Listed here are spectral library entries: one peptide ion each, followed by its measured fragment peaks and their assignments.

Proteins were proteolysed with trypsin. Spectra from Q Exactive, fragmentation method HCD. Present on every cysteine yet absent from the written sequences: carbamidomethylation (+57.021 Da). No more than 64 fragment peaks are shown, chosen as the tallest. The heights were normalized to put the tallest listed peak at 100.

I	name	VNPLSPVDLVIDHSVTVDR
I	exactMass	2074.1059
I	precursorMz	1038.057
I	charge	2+
183.15 | 32 internal-PL-CO; 184.07 | 8; 186.12 | 11 a2; 197.13 | 10 internal-PV; 201.12 | 11 internal-LS
211.14 | 38 internal-PL; 212.10 | 6 internal-NP; 214.12 | 61 b2; 215.14 | 20; 226.12 | 9
227.10 | 9; 229.16 | 9; 233.13 | 6; 243.13 | 8; 261.12 | 15
274.19 | 15; 280.17 | 32 internal-PLS-H2O; 282.18 | 12; 290.15 | 8 y2; 293.12 | 9
295.11 | 8; 295.17 | 7; 297.37 | 7; 298.18 | 73 internal-PLS; 301.19 | 15
311.17 | 19 b3; 312.16 | 35 internal-PVD; 396.26 | 13; 425.24 | 11 internal-PVDL; 465.21 | 9
490.26 | 13 y4; 613.30 | 10; 684.32 | 12; 686.43 | 9; 804.88 | 10
813.42 | 100 y7; 844.43 | 33; 855.46 | 10; 905.45 | 35; 928.44 | 17 y8
931.51 | 14 y17++; 949.47 | 12; 1004.62 | 13; 1007.59 | 12; 1009.94 | 11
1041.53 | 44 y9; 1140.60 | 38 y10; 1253.69 | 36 y11; 1368.70 | 16 y12; 1390.68 | 12
1564.84 | 81 y14; 1568.90 | 11; 1651.86 | 18 y15
//
ID confidence: almost certain, 99%

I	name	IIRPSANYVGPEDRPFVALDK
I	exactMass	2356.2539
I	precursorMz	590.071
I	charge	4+
185.13 | 11; 193.10 | 15; 199.18 | 9 a2; 221.09 | 5; 226.12 | 6
235.14 | 5; 244.13 | 7 y2-H2O; 244.17 | 5; 262.14 | 35 y2; 298.12 | 6
373.21 | 5; 375.23 | 11 y3; 383.28 | 11 b3; 401.11 | 5; 429.56 | 7 y11+++
435.75 | 9; 444.26 | 5; 446.26 | 13 y4; 458.26 | 6 b8++; 485.27 | 6
508.29 | 5; 526.27 | 7; 529.35 | 11; 530.27 | 8; 530.79 | 6 y9++
555.25 | 9; 567.36 | 8 b5; 595.32 | 7 y10++; 610.41 | 11 a6; 638.40 | 15 b6
639.39 | 5; 643.85 | 8 y11++; 644.33 | 9; 655.36 | 7; 660.79 | 6
672.35 | 40 y12++; 721.89 | 5 y13++; 724.45 | 17 a7; 727.33 | 5; 743.37 | 6
752.44 | 100 b7; 769.41 | 11; 783.34 | 5; 789.45 | 5 y7; 799.37 | 5
842.36 | 5; 870.45 | 12; 887.51 | 59 a8; 898.45 | 14; 906.45 | 11
912.46 | 5; 915.51 | 41 b8; 941.49 | 13; 969.48 | 27; 970.49 | 10
986.58 | 5; 994.41 | 15; 997.54 | 6 b9-NH3; 1034.52 | 5; 1054.57 | 16 b10-NH3
1082.57 | 12; 1100.43 | 5; 1197.59 | 18; 1198.61 | 10
//
ID confidence: almost certain, 99%

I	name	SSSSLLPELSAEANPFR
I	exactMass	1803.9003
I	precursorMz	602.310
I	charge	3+
183.11 | 6 internal-SL-H2O; 183.15 | 17 internal-LP-CO; 185.16 | 7; 186.09 | 5 internal-AN; 197.13 | 7
199.11 | 35 internal-PE-CO; 199.18 | 13; 201.09 | 7 internal-AE; 201.12 | 16 internal-SL; 211.14 | 21 internal-LP
215.14 | 6 internal-EL-CO; 217.13 | 7 internal-PF-CO; 227.10 | 60 internal-PE; 243.14 | 10 internal-EL; 244.09 | 8 b3-H2O
245.13 | 14 internal-PF; 255.11 | 27; 270.15 | 26 internal-SSL-H2O; 273.12 | 7; 288.16 | 5 internal-SSL
312.16 | 6 internal-ELS-H2O; 313.11 | 17; 314.14 | 5; 330.17 | 6 internal-ELS; 331.13 | 6 b4-H2O
339.17 | 5; 340.19 | 23 internal-LPE; 342.24 | 4; 368.19 | 15; 399.19 | 7
402.21 | 41 y3-NH3; 409.21 | 15; 419.24 | 50 y3; 426.20 | 24; 427.22 | 7 internal-PELS
434.23 | 8 a5; 444.21 | 18 b5-H2O; 462.22 | 6 b5; 472.28 | 6; 498.24 | 5
516.26 | 21 y4-NH3; 520.25 | 7; 521.27 | 4; 522.30 | 6; 533.29 | 38 y4
539.28 | 12; 554.75 | 13; 557.29 | 15 b6-H2O; 575.30 | 8 b6; 597.35 | 6
597.62 | 8; 604.32 | 86 y5; 606.81 | 5 y11-H2O++; 626.33 | 6; 715.36 | 8 y6-H2O
733.36 | 54 y6; 745.32 | 5; 763.36 | 5; 804.40 | 50 y7; 891.43 | 100 y8
1004.52 | 48 y9; 1133.55 | 14 y10; 1230.62 | 24 y11; 1662.11 | 4
//
ID confidence: almost certain, 99%